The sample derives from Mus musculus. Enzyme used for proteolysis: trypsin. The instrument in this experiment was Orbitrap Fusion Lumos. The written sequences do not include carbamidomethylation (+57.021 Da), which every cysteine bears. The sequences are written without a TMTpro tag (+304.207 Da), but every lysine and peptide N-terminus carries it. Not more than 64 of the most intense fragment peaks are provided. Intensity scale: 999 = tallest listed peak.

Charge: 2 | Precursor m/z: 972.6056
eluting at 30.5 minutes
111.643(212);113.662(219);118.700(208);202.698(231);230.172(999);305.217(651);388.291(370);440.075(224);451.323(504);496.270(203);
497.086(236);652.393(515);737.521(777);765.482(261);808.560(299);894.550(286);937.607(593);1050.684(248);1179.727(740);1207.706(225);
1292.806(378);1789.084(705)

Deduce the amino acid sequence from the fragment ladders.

Precursor m/z 972.6056, charge 2+, neutral mass 1943.197 Da.

The y series goes from the C-terminus, and its starting value is water plus a proton (19.018):
y1 451.323: +432.305 = K(+304.21)
y3 652.393: +201.070 = possibly N + S
y4 765.482: +113.089 = L/I
y? 1207.706: +442.224 = a stretch of undetermined residues
Beyond the last y ion, up to the whole peptide (MH+): 736.50 = K(+304.21) with the terminal +304.21

Here is the b series, read from the N-terminus and starting from a proton (1.007):
b1 737.521: +736.514 = K(+304.21) with the terminal +304.21
b2 808.560: +71.039 = A
b3 937.607: +129.047 = E
b4 1050.684: +113.077 = L/I
b5 1179.727: +129.043 = E
b6 1292.806: +113.079 = L/I
Delta mass, final b ion to full peptide (MH+ minus water): 633.39 = a stretch of undetermined residues

What the steps support is KAELEL{201.070}K; they leave the rest open. Any L could be I.

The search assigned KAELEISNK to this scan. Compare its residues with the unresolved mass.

SN weighs 201.075, for the gap of 201.070.
Whole peptide: calculated 1943.187 Da, measured 1943.197.

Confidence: 99%
Peak assignments: {"451.323": "y1", "652.393": "y3", "765.482": "y4", "1207.706": "y8", "737.521": "b1", "808.560": "b2", "937.607": "b3", "1050.684": "b4", "1179.727": "b5", "1292.806": "b6", "305.217": "cleaved tag"}